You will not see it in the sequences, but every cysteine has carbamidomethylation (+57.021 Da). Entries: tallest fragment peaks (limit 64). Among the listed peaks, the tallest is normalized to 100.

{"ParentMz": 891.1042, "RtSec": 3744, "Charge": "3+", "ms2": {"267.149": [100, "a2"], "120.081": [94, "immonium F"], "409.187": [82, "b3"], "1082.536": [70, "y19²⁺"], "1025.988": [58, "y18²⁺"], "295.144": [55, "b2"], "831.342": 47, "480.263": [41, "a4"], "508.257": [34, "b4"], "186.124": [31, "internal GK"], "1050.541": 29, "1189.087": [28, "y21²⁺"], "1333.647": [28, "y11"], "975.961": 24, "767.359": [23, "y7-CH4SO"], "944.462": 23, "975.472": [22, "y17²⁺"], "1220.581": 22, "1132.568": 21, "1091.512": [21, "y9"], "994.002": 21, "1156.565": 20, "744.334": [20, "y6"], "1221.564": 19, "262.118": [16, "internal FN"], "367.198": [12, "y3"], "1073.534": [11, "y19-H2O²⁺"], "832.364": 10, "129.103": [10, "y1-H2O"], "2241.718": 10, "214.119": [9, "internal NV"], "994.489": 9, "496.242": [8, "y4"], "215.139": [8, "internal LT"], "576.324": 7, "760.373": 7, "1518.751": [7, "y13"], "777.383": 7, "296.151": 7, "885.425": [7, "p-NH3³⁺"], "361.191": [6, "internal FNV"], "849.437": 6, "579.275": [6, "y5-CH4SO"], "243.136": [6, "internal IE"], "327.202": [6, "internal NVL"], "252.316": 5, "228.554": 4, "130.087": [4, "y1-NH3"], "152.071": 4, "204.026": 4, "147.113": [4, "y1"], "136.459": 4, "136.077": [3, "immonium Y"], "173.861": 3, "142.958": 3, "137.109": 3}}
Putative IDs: {"FFNVLTTNTDGKIEFISTM[+15.9949]EGYK": "almost certain, 99%"}
PTMs: oxidation on M19 | Formula: C121H183N27O39S | Calculated monoisotopic mass: 2670.2887 Da | Source protein: Gamma-glutamyl hydrolase (GGH, Q92820) | Position in protein: 213-235 | Taxon: Homo sapiens | Neutral mass: 2670.291 Da

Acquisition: The sample comes from Homo sapiens. Proteins were subjected to digestion with trypsin. Peptide fragmentation: HCD.